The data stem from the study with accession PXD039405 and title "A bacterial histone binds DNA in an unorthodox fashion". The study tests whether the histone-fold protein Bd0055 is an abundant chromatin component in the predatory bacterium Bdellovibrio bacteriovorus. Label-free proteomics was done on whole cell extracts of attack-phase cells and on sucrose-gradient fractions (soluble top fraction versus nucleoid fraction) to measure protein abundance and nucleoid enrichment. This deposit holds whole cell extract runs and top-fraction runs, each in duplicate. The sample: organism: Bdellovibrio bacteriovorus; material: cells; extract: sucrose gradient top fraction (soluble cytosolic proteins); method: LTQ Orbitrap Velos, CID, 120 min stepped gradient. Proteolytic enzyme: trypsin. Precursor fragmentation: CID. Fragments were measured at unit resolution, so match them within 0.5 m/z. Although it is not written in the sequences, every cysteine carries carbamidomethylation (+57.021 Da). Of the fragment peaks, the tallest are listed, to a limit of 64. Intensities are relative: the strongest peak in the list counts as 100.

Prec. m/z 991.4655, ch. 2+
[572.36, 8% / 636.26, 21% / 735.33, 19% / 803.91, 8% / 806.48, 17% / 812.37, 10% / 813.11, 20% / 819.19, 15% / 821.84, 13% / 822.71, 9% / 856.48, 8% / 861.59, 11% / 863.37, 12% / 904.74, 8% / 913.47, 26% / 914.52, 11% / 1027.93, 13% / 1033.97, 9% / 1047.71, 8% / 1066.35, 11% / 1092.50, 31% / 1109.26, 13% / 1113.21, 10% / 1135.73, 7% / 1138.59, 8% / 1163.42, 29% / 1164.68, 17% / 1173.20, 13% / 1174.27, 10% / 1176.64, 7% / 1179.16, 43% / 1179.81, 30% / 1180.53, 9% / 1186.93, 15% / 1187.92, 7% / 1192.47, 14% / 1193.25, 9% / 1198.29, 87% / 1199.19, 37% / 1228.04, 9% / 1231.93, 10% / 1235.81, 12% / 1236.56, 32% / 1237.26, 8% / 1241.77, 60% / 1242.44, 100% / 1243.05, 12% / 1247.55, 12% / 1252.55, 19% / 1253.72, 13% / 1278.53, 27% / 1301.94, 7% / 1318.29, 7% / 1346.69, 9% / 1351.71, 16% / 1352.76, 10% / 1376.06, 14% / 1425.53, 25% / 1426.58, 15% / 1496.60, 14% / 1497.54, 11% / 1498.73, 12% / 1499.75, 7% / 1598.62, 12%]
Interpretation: IIMQAFDADGNAVM(ox)NEAR, 99%
Mods: oxidation on M14; Mass error: +6.6 ppm; Intensity explained: 23%; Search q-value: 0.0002; Protein: Lipoprotein (B9G79_09185, A0A1Z3N8E2); Residues: 134-151; Species: Bdellovibrio bacteriovorus; Observed mass: 1980.916 Da
Fragment assignments: 636.26: y5; 735.33: y6; 806.48: y7; 813.11: y15 2+; 1092.50: y10; 1163.42: y11; 1176.64: b11; 1247.55: b12; 1278.53: y12; 1346.69: b13; 1425.53: y13; 1426.58: y13 13C; 1496.60: y14; 1497.54: y14 13C